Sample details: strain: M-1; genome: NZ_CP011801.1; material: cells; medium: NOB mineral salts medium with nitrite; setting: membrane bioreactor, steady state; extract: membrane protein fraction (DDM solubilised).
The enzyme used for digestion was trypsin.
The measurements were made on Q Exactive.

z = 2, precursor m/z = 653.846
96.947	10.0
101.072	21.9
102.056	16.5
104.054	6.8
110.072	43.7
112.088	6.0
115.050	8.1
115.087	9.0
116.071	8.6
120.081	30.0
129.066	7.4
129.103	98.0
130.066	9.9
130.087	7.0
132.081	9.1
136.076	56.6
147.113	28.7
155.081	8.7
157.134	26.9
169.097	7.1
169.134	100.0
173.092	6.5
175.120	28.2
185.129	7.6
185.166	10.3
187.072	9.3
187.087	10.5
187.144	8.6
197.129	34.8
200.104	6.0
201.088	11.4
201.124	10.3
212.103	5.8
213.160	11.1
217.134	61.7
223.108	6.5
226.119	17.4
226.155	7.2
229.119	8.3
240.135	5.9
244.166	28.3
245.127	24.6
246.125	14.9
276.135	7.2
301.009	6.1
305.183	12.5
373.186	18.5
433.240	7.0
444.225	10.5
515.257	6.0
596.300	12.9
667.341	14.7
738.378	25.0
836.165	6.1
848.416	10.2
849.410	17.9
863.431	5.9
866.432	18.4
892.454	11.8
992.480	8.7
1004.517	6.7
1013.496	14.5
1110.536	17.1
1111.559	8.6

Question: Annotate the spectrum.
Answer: 101.072 -> immonium Q; 120.081 -> immonium F; 129.103 -> y1-H2O; 130.087 -> y1-NH3; 136.076 -> immonium Y; 147.113 -> y1; 169.134 -> a2; 197.129 -> b2; 201.124 -> y2-NH3; 305.183 -> y3; 373.186 -> internal-PFQ; 433.240 -> y4; 444.225 -> internal-PFQA; 515.257 -> internal-PFQAA; 596.300 -> y5; 667.341 -> y6; 738.378 -> y7; 848.416 -> y8-H2O; 849.410 -> y8-NH3; 866.432 -> y8; 1013.496 -> y9; 1110.536 -> y10

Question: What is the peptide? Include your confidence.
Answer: PVPFQAAYQSAK
Estimated confidence: 0.99
Lower-ranked matches: none

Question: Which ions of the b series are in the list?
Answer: b2.

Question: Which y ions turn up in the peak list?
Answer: y1, y3, y4, y5, y6, y7, y8, y9 and y10.

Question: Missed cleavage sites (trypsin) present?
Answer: None were missed.